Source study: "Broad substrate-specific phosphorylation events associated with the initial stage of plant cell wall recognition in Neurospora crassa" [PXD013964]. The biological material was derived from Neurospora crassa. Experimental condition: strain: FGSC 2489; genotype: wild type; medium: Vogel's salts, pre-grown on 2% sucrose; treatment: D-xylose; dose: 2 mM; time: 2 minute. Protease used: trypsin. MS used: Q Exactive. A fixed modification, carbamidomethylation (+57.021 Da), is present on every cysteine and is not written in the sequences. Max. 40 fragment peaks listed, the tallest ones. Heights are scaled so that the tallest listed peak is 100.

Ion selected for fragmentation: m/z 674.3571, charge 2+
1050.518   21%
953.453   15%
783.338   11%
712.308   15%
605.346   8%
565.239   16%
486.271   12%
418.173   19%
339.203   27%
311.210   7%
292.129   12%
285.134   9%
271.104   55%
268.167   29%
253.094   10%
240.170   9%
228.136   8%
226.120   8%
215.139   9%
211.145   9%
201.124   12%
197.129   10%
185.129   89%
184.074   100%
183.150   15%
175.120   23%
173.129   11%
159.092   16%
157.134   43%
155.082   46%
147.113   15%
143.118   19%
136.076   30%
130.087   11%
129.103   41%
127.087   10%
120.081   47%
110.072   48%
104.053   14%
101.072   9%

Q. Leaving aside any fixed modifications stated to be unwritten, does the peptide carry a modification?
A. Negative.

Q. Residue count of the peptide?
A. 12 residues long.

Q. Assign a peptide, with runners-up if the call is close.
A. IALPGLAFFFHD, 99%

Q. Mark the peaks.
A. 271.10 is y2, 418.17 is y3, 565.24 is y4, 712.31 is y5, 783.34 is y6, 953.45 is y8, 1050.52 is y9, 185.13 is b2, 253.09 is y2-H2O, 157.13 is a2, 127.09 is internal-PG-CO, 155.08 is internal-PG, 183.15 is internal-LP-CO, 211.15 is internal-LP, 268.17 is internal-LPG, 285.13 is internal-FH, 339.20 is internal-ALPG, 486.27 is internal-PGLAF, 110.07 is Imm-H, 120.08 is Imm-F

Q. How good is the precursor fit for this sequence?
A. Calculation gives m/z 674.3584, hence an error of -2.0 ppm.

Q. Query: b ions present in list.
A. b2.

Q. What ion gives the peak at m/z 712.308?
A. m/z 712.308 is identified as y5, representing the last 5 residues (FFFHD), charge 1+.